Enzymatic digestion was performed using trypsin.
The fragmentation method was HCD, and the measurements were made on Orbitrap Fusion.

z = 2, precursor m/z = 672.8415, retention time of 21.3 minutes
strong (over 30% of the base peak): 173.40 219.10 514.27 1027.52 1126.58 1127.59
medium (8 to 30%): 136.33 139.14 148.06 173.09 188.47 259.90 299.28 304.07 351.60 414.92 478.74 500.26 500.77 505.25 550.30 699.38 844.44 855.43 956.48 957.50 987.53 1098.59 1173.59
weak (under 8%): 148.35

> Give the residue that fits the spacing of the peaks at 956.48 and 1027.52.
Observed 71.04, residue mass 71.04, matched to alanine (A).

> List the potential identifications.
ATGEALRQEAVAE
Posterior probability: 0.99

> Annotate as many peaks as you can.
y1 at 148.06 | b2 at 173.09 | y2 at 219.10 | b9(2+) at 478.74 | b10(2+) at 514.27 | b7 at 699.38 | b9 at 956.48 | b10 at 1027.52 | a11 at 1098.59 | b11 at 1126.58 | b11 13C at 1127.59